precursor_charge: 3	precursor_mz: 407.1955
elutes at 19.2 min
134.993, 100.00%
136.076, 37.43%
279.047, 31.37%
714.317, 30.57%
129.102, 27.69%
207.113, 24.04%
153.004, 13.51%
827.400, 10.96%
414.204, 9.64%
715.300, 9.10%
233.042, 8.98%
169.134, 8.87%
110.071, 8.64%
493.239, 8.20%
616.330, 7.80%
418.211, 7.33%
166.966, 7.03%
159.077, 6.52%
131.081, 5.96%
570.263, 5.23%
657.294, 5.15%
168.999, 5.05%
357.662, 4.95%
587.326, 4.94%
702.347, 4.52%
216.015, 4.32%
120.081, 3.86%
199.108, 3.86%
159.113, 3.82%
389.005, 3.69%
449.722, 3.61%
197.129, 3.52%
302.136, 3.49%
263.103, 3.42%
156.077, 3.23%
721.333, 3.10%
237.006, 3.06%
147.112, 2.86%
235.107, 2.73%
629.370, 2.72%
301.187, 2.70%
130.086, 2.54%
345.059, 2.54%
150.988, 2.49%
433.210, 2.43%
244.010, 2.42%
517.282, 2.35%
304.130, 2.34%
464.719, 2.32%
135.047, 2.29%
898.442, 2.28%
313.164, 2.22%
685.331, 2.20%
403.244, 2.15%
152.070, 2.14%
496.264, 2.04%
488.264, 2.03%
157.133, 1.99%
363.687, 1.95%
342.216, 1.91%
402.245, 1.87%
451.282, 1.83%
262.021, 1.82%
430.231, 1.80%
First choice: AYSALGSHREE (almost certain)
Molecular formula: C51H78N16O19 | Mass error: +1.4 ppm | Intensity explained: 31% | Bonds covered: 6 of 10 | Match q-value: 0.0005 | Order not shown by the fragments: A1-Y2, H8-E11
Assignments: 570.263 -> y4 | 657.294 -> y5 +S | 714.317 -> y6 +G | 357.662 -> y6²⁺ | 827.400 -> y7 +L | 414.204 -> y7²⁺ | 898.442 -> y8 +A | 449.722 -> y8²⁺ | 493.239 -> y9²⁺ +S | 235.107 -> b2 +AY | 304.130 -> b3-H2O | 207.113 -> a2 | 110.071 -> imm H | 136.076 -> imm Y
Probable second peptide in the scan: KMSAVDGQRQV, charge 3, m/z 406.88; its peaks: 402.245 -> y3 | 418.211 -> b4 | 517.282 -> b5 | 587.326 -> y5

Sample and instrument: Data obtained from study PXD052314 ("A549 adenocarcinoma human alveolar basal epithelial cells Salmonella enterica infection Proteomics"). Species listed for the study: Escherichia coli and Homo sapiens. Sample details: strain: A549; material: cells. Undigested sample; no protease applied. Fragmentation by HCD; spectra measured on Orbitrap Exploris 480.